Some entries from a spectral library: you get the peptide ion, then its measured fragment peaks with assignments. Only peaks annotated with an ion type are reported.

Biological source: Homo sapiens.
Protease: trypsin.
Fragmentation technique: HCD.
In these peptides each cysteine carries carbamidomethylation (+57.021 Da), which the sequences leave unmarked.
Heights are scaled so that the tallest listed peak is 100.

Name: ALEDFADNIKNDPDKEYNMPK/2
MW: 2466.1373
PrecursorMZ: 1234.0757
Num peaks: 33
129.102 21 y1-H2O
147.113 14 y1
157.134 38 a2
185.128 35 b2
226.155 18 y2-H2O
244.166 100 y2
263.103 9 internal DF
314.171 8 b3
334.140 16 internal DFA
358.158 9 internal LED
375.206 27 y3
414.199 9 internal ADNI
429.198 34 b4
463.183 13 internal EDFA
489.249 22 y4
548.271 17 a5
576.266 15 b5
647.304 14 b6
652.312 27 y5
747.331 11 internal PDKEYN
762.330 15 b7
781.357 11 y6
876.376 14 b8
909.450 18 y7
989.458 18 b9
1104.502 16 y9-NH3
1121.529 71 y9
1225.564 11 parent-NH3++
1236.552 19 y10
1329.594 11 b12-NH3
1346.621 37 b12
1350.602 18 y11
1478.693 22 y12
Estimated confidence: near certain, 99%